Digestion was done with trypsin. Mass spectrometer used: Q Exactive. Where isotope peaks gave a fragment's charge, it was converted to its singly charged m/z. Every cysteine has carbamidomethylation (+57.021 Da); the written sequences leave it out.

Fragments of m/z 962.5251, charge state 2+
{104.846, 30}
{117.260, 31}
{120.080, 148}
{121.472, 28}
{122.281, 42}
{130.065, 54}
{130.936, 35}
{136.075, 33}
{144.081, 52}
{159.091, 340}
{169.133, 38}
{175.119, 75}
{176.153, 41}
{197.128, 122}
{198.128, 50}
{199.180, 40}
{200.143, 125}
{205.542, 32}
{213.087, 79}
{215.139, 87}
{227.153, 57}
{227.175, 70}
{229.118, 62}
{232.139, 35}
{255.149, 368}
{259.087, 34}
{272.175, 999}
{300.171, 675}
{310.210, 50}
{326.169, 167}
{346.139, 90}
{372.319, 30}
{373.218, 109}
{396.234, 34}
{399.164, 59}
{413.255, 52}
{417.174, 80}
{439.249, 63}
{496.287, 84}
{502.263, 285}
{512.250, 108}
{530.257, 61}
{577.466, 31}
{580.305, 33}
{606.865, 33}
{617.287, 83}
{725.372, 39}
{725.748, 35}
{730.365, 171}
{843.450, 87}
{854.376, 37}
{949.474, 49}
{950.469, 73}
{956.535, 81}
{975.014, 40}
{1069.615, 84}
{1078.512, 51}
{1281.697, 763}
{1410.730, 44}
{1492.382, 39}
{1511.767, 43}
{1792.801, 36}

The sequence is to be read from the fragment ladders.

The precursor sits at m/z 962.5251 with charge 2+, so the neutral mass is 1923.036 Da.

y-ion ladder, read starting at the C-terminus, from H2O plus a proton (19.018):
y1 175.119: +156.101 = R
y3 373.218: +198.099 = a gap that may be P + T (this step gives no order)
y4 502.263: +129.045 = E
y5 617.287: +115.024 = D
y6 730.365: +113.078 = L/I
y7 843.450: +113.085 = L/I
y8 956.535: +113.085 = L/I
y9 1069.615: +113.080 = L/I
y11 1281.697: +212.082 = a gap that may be D + P (this step gives no order)
y12 1410.730: +129.033 = E
y13 1511.767: +101.037 = T
What is left from the last y ion to MH+: 412.28 = a stretch that the mass alone does not identify

b fragments, read from the N-terminus, starting with one proton (1.007):
b2 300.171: +299.164 = a gap that may be L/I + W (this step gives no order)
b3 413.255: +113.084 = L/I

That gives <gap 299.164>LTE<gap 212.082>LLLLDE<gap 198.099>R; these steps do not settle the rest. L stands for leucine or isoleucine, which have the same mass.

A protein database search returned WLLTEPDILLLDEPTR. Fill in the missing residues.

Gap 299.164 -> WL (299.163)
Gap 212.082 -> PD (212.080)
Gap 198.099 -> PT (198.100)
Calculated mass 1923.035 Da; observed 1923.036 Da.

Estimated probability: 0.99
Peak identities:
imm(W)	159.091
y1	175.119
int. LT-18	197.128
int. LL-28	199.180
int. PD	213.087
int. LT	215.139
int. LL	227.175
int. DI	229.118
a2	272.175
b2	300.171
int. PDI	326.169
y3	373.218
b3	413.255
int. PDIL	439.249
b4-18	496.287
y4	502.263
y5	617.287
y6	730.365
y7	843.450
y8	956.535
y9	1069.615
y11	1281.697
y12	1410.730
y13	1511.767